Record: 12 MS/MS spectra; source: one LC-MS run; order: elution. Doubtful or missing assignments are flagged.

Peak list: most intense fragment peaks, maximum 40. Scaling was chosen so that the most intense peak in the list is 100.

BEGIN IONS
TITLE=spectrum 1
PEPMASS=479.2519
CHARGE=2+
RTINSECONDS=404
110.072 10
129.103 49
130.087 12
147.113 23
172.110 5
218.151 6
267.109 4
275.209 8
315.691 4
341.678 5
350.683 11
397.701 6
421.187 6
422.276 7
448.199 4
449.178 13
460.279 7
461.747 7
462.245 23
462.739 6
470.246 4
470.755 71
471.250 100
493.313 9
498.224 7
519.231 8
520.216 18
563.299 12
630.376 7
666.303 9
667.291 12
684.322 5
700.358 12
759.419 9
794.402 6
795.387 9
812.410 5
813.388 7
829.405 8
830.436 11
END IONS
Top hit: KEHTGVMR (99%)
Modified residues: none | Elemental formula: C39H68N14O12S | Calculated mass: 956.4862 Da
Annotated peaks:
| m/z | ion |
|---|---|
| 563.299 | y5 |
| 700.358 | y6 +H |
| 350.683 | y6 2+ |
| 829.405 | y7 +E |
| 341.678 | y6-H2O 2+ |
| 470.246 | parent-H2O 2+ |
| 110.072 | immonium H |

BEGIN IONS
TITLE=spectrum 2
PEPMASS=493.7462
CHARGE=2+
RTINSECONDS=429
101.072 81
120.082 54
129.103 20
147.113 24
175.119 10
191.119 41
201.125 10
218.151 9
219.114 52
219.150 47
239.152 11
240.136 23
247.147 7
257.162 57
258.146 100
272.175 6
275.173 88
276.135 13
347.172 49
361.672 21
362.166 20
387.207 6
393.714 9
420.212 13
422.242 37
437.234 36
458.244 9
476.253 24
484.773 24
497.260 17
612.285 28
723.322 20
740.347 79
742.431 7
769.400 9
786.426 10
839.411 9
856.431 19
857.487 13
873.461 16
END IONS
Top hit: FVQDNHAR (99%)
Modified residues: none | Elemental formula: C42H63N15O13 | Calculated mass: 985.4730 Da
Annotated peaks:
| m/z | ion |
|---|---|
| 175.119 | y1 +R |
| 497.260 | y4 +NHA |
| 612.285 | y5 +D |
| 740.347 | y6 +Q |
| 839.411 | y7 +V |
| 420.212 | y7 2+ |
| 247.147 | b2 +FV |
| 361.672 | y6-H2O 2+ |
| 723.322 | b6-H2O |
| 362.166 | b6-H2O 2+ |
| 219.150 | a2 |
| 101.072 | immonium Q |
| 120.082 | immonium F |

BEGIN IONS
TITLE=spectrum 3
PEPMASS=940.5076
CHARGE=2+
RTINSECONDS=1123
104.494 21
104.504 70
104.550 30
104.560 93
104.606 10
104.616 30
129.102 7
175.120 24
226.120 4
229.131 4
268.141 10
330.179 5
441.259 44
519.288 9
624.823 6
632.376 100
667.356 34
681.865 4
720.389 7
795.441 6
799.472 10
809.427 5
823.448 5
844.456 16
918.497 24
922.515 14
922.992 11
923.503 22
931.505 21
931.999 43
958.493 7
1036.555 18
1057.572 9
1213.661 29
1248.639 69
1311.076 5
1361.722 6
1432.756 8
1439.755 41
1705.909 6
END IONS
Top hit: GVQRPEGVVNPDIATTAR (99%)
Modified residues: none | Elemental formula: C79H134N26O27 | Calculated mass: 1878.9912 Da
Annotated peaks:
| m/z | ion |
|---|---|
| 175.120 | y1 +R |
| 519.288 | y5 |
| 632.376 | y6 +I |
| 844.456 | y8 +PD |
| 958.493 | y9 +N |
| 1057.572 | y10 +V |
| 1213.661 | y12 +GV |
| 1439.755 | y14 +PE |
| 720.389 | y14 2+ |
| 441.259 | b4 |
| 667.356 | b6 +PE |
| 823.448 | b8 +GV |
| 922.515 | b9 +V |
| 1036.555 | b10 +N |
| 1248.639 | b12 +PD |
| 624.823 | b12 2+ |
| 1361.722 | b13 +I |
| 1432.756 | b14 +A |
| 1705.909 | b17 +TTA |
| 229.131 | y2-NH3 |
| 330.179 | y3-NH3 |
| 129.102 | a2 |
| 931.505 | parent-H2O 2+ |
| 931.999 | parent-NH3 2+ |

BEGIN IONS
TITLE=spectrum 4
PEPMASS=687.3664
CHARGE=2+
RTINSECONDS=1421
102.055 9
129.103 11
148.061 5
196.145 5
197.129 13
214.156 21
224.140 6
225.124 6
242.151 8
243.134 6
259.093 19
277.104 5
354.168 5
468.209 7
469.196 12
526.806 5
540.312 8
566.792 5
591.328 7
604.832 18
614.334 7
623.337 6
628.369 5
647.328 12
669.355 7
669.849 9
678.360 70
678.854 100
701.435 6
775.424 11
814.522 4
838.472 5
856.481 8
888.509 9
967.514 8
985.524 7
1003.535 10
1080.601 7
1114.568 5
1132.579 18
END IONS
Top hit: QLEDLKKELEE (99%)
Modified residues: none | Elemental formula: C59H100N14O23 | Calculated mass: 1372.7086 Da
Annotated peaks:
| m/z | ion |
|---|---|
| 148.061 | y1 +E |
| 277.104 | y2 +E |
| 647.328 | y5 +KEL |
| 775.424 | y6 +K |
| 888.509 | y7 +L |
| 1003.535 | y8 +D |
| 1132.579 | y9 +E |
| 566.792 | y9 2+ |
| 623.337 | y10 2+ +L |
| 242.151 | b2 +QL |
| 259.093 | y2-H2O |
| 985.524 | y8-H2O |
| 1114.568 | y9-H2O |
| 614.334 | y10-H2O 2+ |
| 224.140 | b2-H2O |
| 225.124 | b2-NH3 |
| 354.168 | b3-NH3 |
| 468.209 | b4-H2O |
| 469.196 | b4-NH3 |
| 838.472 | b7-NH3 |
| 967.514 | b8-NH3 |
| 1080.601 | b9-NH3 |
| 540.312 | b9-H2O 2+ |
| 604.832 | b10-H2O 2+ |
| 214.156 | a2 |
| 678.360 | parent-H2O 2+ |
| 678.854 | parent-NH3 2+ |
| 243.134 | int(LE) |
| 102.055 | immonium E |

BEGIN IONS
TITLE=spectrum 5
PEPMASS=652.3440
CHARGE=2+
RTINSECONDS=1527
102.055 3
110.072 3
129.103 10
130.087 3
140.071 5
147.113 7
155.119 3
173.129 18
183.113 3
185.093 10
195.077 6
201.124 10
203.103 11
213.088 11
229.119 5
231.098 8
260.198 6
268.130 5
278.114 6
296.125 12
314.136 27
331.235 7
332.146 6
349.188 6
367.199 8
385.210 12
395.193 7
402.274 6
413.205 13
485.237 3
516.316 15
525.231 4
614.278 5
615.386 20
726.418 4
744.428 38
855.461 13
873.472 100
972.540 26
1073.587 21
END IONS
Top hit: ETTVEEVNAALK (99%)
Modified residues: none | Elemental formula: C55H94N14O22 | Calculated mass: 1302.6667 Da
Annotated peaks:
| m/z | ion |
|---|---|
| 147.113 | y1 +K |
| 260.198 | y2 +L |
| 331.235 | y3 +A |
| 402.274 | y4 +A |
| 516.316 | y5 +N |
| 615.386 | y6 +V |
| 744.428 | y7 +E |
| 873.472 | y8 +E |
| 972.540 | y9 +V |
| 1073.587 | y10 +T |
| 231.098 | b2 +ET |
| 332.146 | b3 +T |
| 129.103 | y1-H2O |
| 130.087 | y1-NH3 |
| 726.418 | y7-H2O |
| 855.461 | y8-H2O |
| 213.088 | b2-H2O |
| 314.136 | b3-H2O |
| 413.205 | b4-H2O |
| 102.055 | a1 |
| 203.103 | a2 |
| 173.129 | int(TV-CO) |
| 183.113 | int(TV-H2O) |
| 201.124 | int(TV) |
| 229.119 | int(VE) |

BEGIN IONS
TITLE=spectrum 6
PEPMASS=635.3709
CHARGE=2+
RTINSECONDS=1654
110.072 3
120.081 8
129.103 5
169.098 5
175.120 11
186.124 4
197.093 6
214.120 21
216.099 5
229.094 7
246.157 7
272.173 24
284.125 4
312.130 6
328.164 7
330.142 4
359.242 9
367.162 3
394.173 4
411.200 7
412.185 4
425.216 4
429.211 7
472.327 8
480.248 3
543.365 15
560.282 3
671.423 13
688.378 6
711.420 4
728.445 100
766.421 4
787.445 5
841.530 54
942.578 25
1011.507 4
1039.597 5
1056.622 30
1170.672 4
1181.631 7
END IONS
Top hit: VNNTLGQALLAR (99%)
Modified residues: none | Elemental formula: C54H96N18O17 | Calculated mass: 1268.7201 Da
Annotated peaks:
| m/z | ion |
|---|---|
| 175.120 | y1 +R |
| 246.157 | y2 +A |
| 359.242 | y3 +L |
| 472.327 | y4 +L |
| 543.365 | y5 +A |
| 671.423 | y6 +Q |
| 728.445 | y7 +G |
| 841.530 | y8 +L |
| 942.578 | y9 +T |
| 1056.622 | y10 +N |
| 1170.672 | y11 +N |
| 214.120 | b2 +VN |
| 328.164 | b3 +N |
| 429.211 | b4 +T |
| 711.420 | y7-NH3 |
| 1039.597 | y10-NH3 |
| 197.093 | b2-NH3 |
| 411.200 | b4-H2O |
| 412.185 | b4-NH3 |
| 186.124 | a2 |
| 216.099 | int(NT) |
| 229.094 | int(NN) |
| 312.130 | int(NNT-H2O) |
| 330.142 | int(NNT) |

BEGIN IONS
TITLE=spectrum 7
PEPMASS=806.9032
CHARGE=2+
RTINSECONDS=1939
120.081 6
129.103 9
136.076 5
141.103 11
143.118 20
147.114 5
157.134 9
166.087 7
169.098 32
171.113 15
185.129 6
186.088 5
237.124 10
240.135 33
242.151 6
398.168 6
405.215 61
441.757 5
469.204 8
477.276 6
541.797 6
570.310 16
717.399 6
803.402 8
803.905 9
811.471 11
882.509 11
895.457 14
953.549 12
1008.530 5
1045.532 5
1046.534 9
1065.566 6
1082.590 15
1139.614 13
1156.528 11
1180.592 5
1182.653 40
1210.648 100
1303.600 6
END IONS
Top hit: (-17.03)-QSAQAVTELAEQAQR (60%) / anything else (40%)
Annotated peaks:
| m/z | ion |
|---|---|
| 1045.532 | y9 |
| 398.168 | b4 |
| 469.204 | b5 +A |

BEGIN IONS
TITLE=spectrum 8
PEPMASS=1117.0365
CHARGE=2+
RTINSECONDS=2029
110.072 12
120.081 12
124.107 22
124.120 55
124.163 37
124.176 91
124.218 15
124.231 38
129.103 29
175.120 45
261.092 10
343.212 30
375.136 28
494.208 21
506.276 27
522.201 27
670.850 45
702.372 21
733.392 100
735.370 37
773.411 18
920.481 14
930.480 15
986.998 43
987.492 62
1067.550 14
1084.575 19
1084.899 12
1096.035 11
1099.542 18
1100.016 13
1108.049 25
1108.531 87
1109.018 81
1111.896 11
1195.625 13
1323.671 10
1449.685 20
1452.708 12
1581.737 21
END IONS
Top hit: MENFIEEQQFFAGRYPAR (99%)
Modified residues: none | Elemental formula: C101H145N27O29S | Calculated mass: 2232.0422 Da
Annotated peaks:
| m/z | ion |
|---|---|
| 175.120 | y1 +R |
| 343.212 | y3 +PA |
| 506.276 | y4 +Y |
| 1084.575 | y9 |
| 670.850 | y11 2+ +QQ |
| 735.370 | y12 2+ +E |
| 986.998 | y16 2+ |
| 261.092 | b2 +ME |
| 375.136 | b3 +N |
| 522.201 | b4 +F |
| 702.372 | y6-NH3 |
| 773.411 | y7-NH3 |
| 920.481 | y8-NH3 |
| 1067.550 | y9-NH3 |
| 1323.671 | y11-NH3 |
| 1452.708 | y12-NH3 |
| 1581.737 | y13-NH3 |
| 494.208 | a4 |
| 1108.531 | parent-NH3 2+ |
| 120.081 | immonium F |
| 987.492 | y16 2+ isotope |

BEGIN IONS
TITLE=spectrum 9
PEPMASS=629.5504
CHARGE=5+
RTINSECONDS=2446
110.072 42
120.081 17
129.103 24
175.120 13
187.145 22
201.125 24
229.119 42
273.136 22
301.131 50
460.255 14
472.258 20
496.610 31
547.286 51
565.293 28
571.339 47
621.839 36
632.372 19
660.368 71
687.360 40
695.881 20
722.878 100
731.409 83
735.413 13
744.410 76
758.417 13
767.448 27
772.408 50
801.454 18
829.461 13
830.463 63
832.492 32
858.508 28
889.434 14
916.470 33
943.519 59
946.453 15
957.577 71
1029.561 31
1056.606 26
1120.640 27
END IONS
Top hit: LYRPFSVEHLMAVLPASADTITVLDRTK (90%)
Modified residues: none | Elemental formula: C142H231N37O41S | Calculated mass: 3142.6849 Da
Annotated peaks:
| m/z | ion |
|---|---|
| 632.372 | y5 |
| 832.492 | y7 +TV |
| 660.368 | y12 2+ |
| 695.881 | y13 2+ +A |
| 744.410 | y14 2+ +P |
| 496.610 | y14 3+ |
| 565.293 | b9 2+ |
| 621.839 | b10 2+ +L |
| 687.360 | b11 2+ +M |
| 722.878 | b12 2+ +A |
| 772.408 | b13 2+ +V |
| 129.103 | y1-H2O |
| 735.413 | y14-H2O 2+ |
| 201.125 | int(TV) |
| 229.119 | int(VE) |
| 110.072 | immonium H |
| 120.081 | immonium F |

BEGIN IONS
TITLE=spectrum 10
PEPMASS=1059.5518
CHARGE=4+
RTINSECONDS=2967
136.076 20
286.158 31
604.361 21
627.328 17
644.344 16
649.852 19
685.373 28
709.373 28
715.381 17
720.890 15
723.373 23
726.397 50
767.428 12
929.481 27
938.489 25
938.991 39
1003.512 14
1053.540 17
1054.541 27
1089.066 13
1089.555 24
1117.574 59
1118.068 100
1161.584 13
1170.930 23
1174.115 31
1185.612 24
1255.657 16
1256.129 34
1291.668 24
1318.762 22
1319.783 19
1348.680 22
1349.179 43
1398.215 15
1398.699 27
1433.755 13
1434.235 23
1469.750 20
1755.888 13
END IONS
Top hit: VWLNNVPAYAGLAAVDAYIGATEPTEDDPLNKVYPGRFK (90%)
Modified residues: none | Elemental formula: C195H292N48O58 | Calculated mass: 4234.1375 Da
Annotated peaks:
| m/z | ion |
|---|---|
| 604.361 | y5 |
| 767.428 | y6 +Y |
| 1318.762 | y11 |
| 938.489 | y16 2+ |
| 1053.540 | y18 2+ +TE |
| 1089.066 | y19 2+ +A |
| 1117.574 | y20 2+ +G |
| 1174.115 | y21 2+ +I |
| 1255.657 | y22 2+ +Y |
| 1348.680 | y24 2+ +DA |
| 1398.215 | y25 2+ +V |
| 1433.755 | y26 2+ +A |
| 286.158 | b2 +VW |
| 627.328 | b5 +LNN |
| 726.397 | b6 +V |
| 1185.612 | b11 |
| 929.481 | y16-H2O 2+ |
| 709.373 | b6-NH3 |
| 136.076 | immonium Y |
| 938.991 | y16 2+ isotope |
| 1118.068 | y20 2+ isotope |
| 1349.179 | y24 2+ isotope |

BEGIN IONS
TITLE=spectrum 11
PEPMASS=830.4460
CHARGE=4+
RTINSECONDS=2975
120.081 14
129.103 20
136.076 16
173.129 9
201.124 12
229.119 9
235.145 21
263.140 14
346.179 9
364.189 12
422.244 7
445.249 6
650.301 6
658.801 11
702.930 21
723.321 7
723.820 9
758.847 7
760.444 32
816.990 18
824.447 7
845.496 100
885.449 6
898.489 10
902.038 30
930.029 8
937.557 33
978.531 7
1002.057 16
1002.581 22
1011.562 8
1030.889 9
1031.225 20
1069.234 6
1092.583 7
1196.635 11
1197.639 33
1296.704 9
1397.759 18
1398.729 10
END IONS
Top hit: LDSADNRLMDNAEALGLDAVLAHIEVLRQR (90%)
Modified residues: none | Elemental formula: C140H236N44O47S | Calculated mass: 3317.7150 Da
Annotated peaks:
| m/z | ion |
|---|---|
| 702.930 | y12 2+ |
| 760.444 | y13 2+ +D |
| 816.990 | y14 2+ +L |
| 845.496 | y15 2+ +G |
| 902.038 | y16 2+ +L |
| 937.557 | y17 2+ +A |
| 1030.889 | y28 3+ |
| 1069.234 | y29 3+ +D |
| 229.119 | b2 +LD |
| 885.449 | b8 |
| 658.801 | b12 2+ |
| 723.321 | b13 2+ +E |
| 758.847 | b14 2+ +A |
| 201.124 | a2 |
| 723.820 | b13 2+ isotope |
| 1031.225 | y28 3+ isotope |

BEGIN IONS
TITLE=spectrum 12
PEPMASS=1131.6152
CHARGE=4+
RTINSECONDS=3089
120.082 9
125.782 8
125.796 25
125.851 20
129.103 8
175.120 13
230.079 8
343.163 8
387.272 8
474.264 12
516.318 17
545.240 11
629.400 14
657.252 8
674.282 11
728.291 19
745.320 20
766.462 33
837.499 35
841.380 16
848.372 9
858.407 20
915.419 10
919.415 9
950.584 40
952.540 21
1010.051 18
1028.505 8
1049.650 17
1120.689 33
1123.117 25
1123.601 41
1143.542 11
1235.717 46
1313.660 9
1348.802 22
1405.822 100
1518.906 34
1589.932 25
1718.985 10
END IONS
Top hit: DNIVGIAYAKDLLPYLLDPAKHQSPIDTLMRPPFFVPETK (60%) / anything else (40%)
Annotated peaks:
| m/z | ion |
|---|---|
| 474.264 | y4 |
| 230.079 | b2 +DN |
| 343.163 | b3 +I |
| 129.103 | y1-H2O |
| 120.082 | immonium F |

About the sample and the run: Organisms in this study: Nitratidesulfovibrio vulgaris str. Hildenborough and Methanococcus maripaludis S2. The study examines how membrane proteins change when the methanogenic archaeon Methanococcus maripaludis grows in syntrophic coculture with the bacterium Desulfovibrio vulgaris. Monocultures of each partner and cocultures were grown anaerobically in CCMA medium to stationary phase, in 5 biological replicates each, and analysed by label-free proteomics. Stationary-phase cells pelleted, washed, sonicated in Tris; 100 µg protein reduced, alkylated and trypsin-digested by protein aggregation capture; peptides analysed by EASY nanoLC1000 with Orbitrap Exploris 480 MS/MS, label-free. Sample details: material: whole cells; medium: CCMA medium, anaerobic, 37 °C; time: stationary phase. Proteins were proteolysed with trypsin. MS/MS on Orbitrap Exploris 480, fragmentation by HCD.